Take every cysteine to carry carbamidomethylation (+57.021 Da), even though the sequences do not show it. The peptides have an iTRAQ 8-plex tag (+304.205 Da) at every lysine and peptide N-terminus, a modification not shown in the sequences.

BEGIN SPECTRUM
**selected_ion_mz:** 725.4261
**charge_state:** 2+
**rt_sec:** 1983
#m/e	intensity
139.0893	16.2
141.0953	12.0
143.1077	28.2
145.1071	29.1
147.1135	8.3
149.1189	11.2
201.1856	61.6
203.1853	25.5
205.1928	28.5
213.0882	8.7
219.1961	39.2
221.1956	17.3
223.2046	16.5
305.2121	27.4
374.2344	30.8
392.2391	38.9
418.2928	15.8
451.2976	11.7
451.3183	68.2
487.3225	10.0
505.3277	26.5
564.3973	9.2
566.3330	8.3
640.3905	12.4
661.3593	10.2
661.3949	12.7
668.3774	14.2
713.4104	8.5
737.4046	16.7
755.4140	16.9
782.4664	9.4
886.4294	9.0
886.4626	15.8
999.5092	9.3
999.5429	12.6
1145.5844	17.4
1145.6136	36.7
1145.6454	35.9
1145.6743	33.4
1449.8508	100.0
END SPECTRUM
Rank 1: SLYSMIK (confidence 99%)
PTMs: only the fixed ones
Molecular formula: C52[13C]14H112N14[15N]2O17S
Matched intensity: 41%
Bonds covered: 6 of 6
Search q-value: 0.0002
Matched peaks: p (1449.8508), y1 (451.3183), b1 (392.2391), intact tag (305.2121), b2 (505.3277), b4 (755.4140), b4-H2O (737.4046), b5 (886.4626), b3 (668.3774), b6 (999.5429), a3 (640.3905), b2-H2O (487.3225), y4 (782.4664), y2 (564.3973)

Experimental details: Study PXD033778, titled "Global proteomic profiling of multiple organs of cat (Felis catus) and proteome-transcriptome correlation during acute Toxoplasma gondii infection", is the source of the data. Sample origin: Felis catus. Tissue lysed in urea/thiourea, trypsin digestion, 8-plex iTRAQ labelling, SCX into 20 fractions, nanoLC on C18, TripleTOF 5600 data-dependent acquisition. Experimental condition: time: 7 days post-infection. The digest was prepared with trypsin. Data acquired on TripleTOF 5600.